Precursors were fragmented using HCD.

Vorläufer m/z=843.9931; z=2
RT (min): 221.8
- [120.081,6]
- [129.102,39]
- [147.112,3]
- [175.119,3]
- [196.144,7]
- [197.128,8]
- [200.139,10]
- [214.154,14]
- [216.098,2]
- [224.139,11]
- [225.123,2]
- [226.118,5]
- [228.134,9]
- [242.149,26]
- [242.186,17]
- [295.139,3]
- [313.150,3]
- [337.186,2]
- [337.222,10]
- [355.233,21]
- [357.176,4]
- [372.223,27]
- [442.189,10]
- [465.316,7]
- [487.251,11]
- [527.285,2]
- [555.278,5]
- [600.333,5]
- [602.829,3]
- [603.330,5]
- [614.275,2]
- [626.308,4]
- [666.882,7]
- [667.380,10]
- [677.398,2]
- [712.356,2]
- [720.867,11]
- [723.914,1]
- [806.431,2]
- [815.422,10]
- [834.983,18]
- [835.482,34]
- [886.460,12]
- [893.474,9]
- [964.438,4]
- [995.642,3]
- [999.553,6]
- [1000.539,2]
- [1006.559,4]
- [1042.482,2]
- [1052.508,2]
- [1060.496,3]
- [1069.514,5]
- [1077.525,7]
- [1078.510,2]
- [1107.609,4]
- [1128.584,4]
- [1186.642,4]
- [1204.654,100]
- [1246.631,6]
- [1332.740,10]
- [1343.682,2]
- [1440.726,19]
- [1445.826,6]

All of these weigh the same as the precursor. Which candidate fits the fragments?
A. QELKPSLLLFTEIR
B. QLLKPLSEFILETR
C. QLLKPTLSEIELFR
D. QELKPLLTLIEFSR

Answer: C

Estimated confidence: 0.99
Annotated peaks: {"120.08": "Imm-F", "175.12": "y1", "214.15": "a2", "224.14": "b2-H2O", "225.12": "b2-NH3", "242.15": "b2", "242.19": "LK internal", "337.22": "b3-H2O", "355.23": "b3", "465.32": "b4-H2O", "602.83": "y10(2+)", "603.33": "y10(2+)+i", "666.88": "y11(2+)", "667.38": "y11(2+)+i", "677.40": "y5", "806.43": "y6", "834.98": "prec-H2O(2+)", "835.48": "prec-NH3(2+)", "893.47": "y7", "1006.56": "y8", "1107.61": "y9", "1186.64": "y10-H2O", "1204.65": "y10", "1332.74": "y11", "1445.83": "y12"}